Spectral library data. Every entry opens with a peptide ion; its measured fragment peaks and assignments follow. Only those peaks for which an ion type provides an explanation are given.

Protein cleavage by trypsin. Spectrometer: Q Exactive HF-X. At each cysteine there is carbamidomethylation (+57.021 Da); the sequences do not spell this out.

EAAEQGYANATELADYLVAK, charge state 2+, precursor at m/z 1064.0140
101.071	148	immonium Q
102.054	301	a1
129.102	246	y1-H2O
130.085	144	y1-NH3
136.075	355	immonium Y
147.112	214	y1
173.090	213	a2
183.075	90	b2-H2O
186.086	170	QG internal
200.138	117	y2-H2O
201.086	999	b2
218.148	434	y2
240.096	269	EQ-H2O internal
254.111	269	b3-H2O
258.107	223	EQ internal
272.123	380	b3
317.216	364	y3
329.143	220	AEQ internal
349.148	165	QGY internal
383.152	146	b4-H2O
392.179	118	DYL internal
401.166	208	b4
430.298	198	y4
568.232	354	b6-H2O
593.366	466	y5
708.385	208	y6
731.287	171	b7-H2O
779.419	235	y7
820.351	125	b8
892.506	279	y8
1021.539	341	y9
1122.593	472	y10
1193.626	306	y11
1290.649	163	y12-NH3
1307.671	471	y12
1378.699	462	y13
1598.777	346	y15
Confidence in the match: 99%